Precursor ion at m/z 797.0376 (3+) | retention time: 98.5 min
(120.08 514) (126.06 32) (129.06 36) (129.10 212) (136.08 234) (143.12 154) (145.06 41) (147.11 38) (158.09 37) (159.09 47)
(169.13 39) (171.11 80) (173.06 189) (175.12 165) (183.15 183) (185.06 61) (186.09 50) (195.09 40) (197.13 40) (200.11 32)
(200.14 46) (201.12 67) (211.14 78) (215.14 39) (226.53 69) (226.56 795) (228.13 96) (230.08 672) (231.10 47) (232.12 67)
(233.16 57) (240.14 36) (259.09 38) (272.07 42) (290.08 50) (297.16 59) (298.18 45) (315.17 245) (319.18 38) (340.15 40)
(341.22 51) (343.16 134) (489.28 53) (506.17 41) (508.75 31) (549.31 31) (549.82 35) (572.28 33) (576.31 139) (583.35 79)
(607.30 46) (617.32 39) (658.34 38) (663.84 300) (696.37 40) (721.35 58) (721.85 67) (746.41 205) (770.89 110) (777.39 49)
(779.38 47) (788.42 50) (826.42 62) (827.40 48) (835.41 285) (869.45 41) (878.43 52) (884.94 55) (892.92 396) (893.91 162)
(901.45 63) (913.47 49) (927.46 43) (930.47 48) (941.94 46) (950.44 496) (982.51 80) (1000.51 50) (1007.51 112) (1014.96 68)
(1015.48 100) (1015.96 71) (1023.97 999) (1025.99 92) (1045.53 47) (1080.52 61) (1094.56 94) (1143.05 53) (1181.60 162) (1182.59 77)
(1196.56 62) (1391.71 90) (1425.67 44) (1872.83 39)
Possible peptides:
1. DGGIFDDEVDISYFENEIRR (99%)
PTMs: none | Formula: C104H153N27O38 | Monoisotopic mass: 2388.0870 Da | Mass error: +1.7 ppm | Matched intensity: 52% | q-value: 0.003 | Source protein: Flavoprotein (Ferpe_0664, H9UB99) | Residues: 174-193 | Protein's organism: Fervidobacterium pennivorans | Neutral mass: 2388.091 Da | Peptide ends: one end was not made by the enzyme
Fragment annotation: 1023.97 (y_16²⁺); 230.08 (b_3); 120.08 (imm F); 950.44 (y_15²⁺); 892.92 (y_14²⁺); 663.84 (y_10²⁺); 835.41 (y_13²⁺); 315.17 (a_4); 136.08 (imm Y); 173.06 (b_2); 175.12 (y_1); 143.12 (internal GI-CO); 343.16 (b_4); 770.89 (y_12²⁺); 228.13 (internal GGI); 171.11 (internal GI); 1014.96 (y_16-H2O²⁺); 201.12 (internal IS); 721.85 (y_11²⁺ 13C); 1196.56 (y_9-NH3); 1080.52 (y_17²⁺); 721.35 (y_11²⁺); 607.30 (y_9²⁺); 145.06 (a_2); 158.09 (y_1-NH3)

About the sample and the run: organism=Fervidobacterium pennivorans DSM 9078. Sample details: strain: DSM 9078; genome: CP003260. enzyme=trypsin. Instrument: Orbitrap Exploris 480.